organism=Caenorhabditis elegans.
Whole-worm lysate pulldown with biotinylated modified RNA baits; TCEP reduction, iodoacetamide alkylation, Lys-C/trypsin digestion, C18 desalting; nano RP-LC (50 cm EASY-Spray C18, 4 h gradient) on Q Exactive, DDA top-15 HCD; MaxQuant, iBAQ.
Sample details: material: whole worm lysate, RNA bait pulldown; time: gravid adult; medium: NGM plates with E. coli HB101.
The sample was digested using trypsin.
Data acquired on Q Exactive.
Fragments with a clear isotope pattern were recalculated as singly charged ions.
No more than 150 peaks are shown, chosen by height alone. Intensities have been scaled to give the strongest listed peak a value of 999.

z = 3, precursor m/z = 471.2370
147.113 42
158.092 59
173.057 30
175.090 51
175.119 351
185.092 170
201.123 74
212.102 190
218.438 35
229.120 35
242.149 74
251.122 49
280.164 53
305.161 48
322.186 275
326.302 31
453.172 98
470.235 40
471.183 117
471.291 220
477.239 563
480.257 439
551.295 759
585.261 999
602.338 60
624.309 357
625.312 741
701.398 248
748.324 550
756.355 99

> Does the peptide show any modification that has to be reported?
No, there is none to report.

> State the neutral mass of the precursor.
1410.689 Da, which is the difference m/z − 1.00728 multiplied by 3.

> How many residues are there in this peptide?
Residues: 12.

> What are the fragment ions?
175.12: y1 +R | 322.19: y2 +F | 480.26: y4 +SA | 551.30: y5 +A | 585.26: b5 | 748.32: b6 +Y | 158.09: y1-NH3 | 305.16: y2-NH3

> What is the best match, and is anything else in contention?
RTPDDYIASAFR
Estimated confidence: high

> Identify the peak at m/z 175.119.
The peak at m/z 175.119 belongs to y1, i.e. the last residue (R), charge 1+.